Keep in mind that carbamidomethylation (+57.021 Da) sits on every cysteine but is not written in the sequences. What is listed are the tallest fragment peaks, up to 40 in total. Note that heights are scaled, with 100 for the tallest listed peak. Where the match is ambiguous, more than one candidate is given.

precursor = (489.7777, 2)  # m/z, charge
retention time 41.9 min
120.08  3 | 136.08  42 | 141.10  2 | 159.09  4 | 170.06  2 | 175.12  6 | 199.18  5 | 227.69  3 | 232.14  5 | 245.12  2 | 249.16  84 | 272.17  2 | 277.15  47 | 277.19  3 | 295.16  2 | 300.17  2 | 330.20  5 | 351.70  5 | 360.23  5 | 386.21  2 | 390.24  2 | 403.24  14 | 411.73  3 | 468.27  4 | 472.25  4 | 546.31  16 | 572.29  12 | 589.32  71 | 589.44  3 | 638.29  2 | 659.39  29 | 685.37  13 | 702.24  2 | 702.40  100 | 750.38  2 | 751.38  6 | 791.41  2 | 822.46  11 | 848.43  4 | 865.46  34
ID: IYIWK(+43.01)GR (0.90)
Modifications: carbamylation on K5; Calculated monoisotopic mass: 977.5447 Da; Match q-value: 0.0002; Protein match: Macrophage-capping protein (CAPG, P40121); Location: 293-299; Residues the ladder does not order: none
Fragment assignments:
136.08 → immonium Y
159.09 → immonium W
175.12 → y(1)+
232.14 → y(2)+
249.16 → a(2)+
272.17 → int IW-CO
277.15 → b(2)+
295.16 → y(4)++
300.17 → int IW
351.70 → y(5)++
386.21 → y(3)-NH3+
390.24 → b(3)+
403.24 → y(3)+
572.29 → y(4)-NH3+
589.32 → y(4)+
685.37 → y(5)-NH3+
702.40 → y(5)+
848.43 → y(6)-NH3+
865.46 → y(6)+

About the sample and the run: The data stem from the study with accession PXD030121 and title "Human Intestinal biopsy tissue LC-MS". The sample material stems from Homo sapiens. Sample details: material: colon biopsy tissue; clinical group: severe ulcerative colitis; treatment: none (no infliximab history). The proteins had been digested by trypsin. Fragmentation: HCD; instrument: Orbitrap Exploris 480.